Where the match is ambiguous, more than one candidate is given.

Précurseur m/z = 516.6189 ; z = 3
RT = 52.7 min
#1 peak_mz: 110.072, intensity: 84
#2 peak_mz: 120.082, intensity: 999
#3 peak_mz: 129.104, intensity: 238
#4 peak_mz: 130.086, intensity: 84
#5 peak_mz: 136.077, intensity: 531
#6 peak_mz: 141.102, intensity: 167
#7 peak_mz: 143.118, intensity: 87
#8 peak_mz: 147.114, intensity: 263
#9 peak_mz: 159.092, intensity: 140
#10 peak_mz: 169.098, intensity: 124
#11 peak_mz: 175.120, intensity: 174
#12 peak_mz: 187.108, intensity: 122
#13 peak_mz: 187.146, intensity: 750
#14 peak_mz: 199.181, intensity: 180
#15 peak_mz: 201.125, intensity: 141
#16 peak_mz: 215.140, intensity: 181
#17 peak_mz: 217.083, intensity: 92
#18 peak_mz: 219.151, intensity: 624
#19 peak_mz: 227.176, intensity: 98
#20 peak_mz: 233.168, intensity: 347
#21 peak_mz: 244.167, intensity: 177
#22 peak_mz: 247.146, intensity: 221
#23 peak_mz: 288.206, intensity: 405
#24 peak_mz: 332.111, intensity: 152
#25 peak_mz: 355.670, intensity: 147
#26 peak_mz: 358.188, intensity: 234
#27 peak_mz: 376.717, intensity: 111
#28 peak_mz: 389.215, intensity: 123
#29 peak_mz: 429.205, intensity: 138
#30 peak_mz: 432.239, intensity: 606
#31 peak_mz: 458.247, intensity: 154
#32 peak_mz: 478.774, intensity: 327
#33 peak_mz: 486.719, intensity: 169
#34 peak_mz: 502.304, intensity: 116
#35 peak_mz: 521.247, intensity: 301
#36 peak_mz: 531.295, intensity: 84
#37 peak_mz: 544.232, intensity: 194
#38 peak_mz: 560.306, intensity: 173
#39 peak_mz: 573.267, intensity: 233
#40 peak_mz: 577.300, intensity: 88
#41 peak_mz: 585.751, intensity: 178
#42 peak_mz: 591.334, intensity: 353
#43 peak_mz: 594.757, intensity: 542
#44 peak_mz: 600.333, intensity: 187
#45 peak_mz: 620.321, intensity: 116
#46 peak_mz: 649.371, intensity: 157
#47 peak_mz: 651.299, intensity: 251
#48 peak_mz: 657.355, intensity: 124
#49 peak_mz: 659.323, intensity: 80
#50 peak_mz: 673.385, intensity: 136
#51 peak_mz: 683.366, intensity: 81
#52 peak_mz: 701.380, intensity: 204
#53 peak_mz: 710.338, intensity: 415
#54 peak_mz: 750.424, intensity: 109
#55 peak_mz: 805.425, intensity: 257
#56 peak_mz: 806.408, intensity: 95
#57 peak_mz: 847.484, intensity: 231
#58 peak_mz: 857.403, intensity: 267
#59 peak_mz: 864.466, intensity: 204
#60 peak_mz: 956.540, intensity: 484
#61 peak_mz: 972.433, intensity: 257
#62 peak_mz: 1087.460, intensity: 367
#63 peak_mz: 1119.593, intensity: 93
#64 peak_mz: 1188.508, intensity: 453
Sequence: RFQPATPTFLNAGK
Certainty: 99%
Monoisotopic mass: 1546.8256 Da; Explained intensity: 24%; Cleavages seen: 8 of 13; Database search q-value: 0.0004; Order not fixed by the main ion series: R1-Q3, P4-A5, N11-G13
Peak labels:
ion	m/z
F immonium	120.082
b3	432.239
y1	147.114
y1-18	129.104
y8	847.484
b6	701.380
b5	600.333
y6	649.371
a6	673.385
y4	389.215
y2-17	187.108
y5	502.304
y7	750.424
y1-17	130.086
b6-18	683.366

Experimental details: Protein digestion was performed with trypsin. How were the spectra acquired? On Orbitrap Fusion Lumos, using HCD.